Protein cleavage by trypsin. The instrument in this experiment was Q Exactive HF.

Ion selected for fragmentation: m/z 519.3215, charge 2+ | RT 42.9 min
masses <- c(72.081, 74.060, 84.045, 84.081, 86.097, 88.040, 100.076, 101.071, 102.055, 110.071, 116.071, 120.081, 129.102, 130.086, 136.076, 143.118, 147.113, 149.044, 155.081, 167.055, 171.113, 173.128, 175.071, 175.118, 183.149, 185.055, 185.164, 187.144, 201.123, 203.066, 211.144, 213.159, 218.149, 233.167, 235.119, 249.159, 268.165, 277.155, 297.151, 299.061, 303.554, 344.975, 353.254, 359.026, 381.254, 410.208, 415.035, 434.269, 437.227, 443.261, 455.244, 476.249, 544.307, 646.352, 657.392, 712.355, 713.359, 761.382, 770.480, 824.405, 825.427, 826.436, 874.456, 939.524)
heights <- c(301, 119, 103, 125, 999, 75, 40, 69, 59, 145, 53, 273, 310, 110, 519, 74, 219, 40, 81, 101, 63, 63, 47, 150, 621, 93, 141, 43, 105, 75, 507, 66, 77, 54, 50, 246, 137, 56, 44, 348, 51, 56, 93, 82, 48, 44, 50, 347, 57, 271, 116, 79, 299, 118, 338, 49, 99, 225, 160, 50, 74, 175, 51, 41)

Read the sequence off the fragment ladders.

A precursor at m/z 519.3215 with charge 2+ means a neutral mass of 1036.628 Da.

Reading from the C-terminal end, the y series starts at water plus a proton (19.018):
y1 147.113: +128.095 = K
y2 218.149: +71.036 = A
y4 443.261: +225.112 = a gap that may be P + Q (this step gives no order)
y5 544.307: +101.046 = T
y6 657.392: +113.085 = L/I
y7 770.480: +113.088 = L/I
How far from the last y ion to MH+? 267.16 = a gap (residues unknown)

b series | from N-terminus | start H+ (1.007):
b2 171.113: +170.106 = a gap that may be A + V, or G + L/I (this step gives no order)
b3 268.165: +97.052 = P
b4 381.254: +113.089 = L/I

Sequence with mass gaps: <gap 170.106>PLLT<gap 225.112>AK. I and L are not distinguished.

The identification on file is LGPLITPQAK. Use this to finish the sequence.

170.106: LG, 170.106 by calculation
225.112: PQ, 225.111 by calculation
Total: 1036.628 Da calculated, 1036.628 Da from the precursor.

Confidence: secure, 99%
Matched peaks: 74.060 -> T immonium, 84.045 -> Q-NH3 immonium, 84.081 -> K-NH3 immonium, 86.097 -> L/I immonium, 101.071 -> Q immonium, 129.102 -> y(1)-H2O, 130.086 -> y(1)-NH3, 143.118 -> a(2), 147.113 -> y(1), 171.113 -> b(2), 201.123 -> y(2)-NH3, 218.149 -> y(2), 268.165 -> b(3), 353.254 -> a(4), 381.254 -> b(4), 434.269 -> y(8) 2+, 443.261 -> y(4), 544.307 -> y(5), 657.392 -> y(6), 770.480 -> y(7)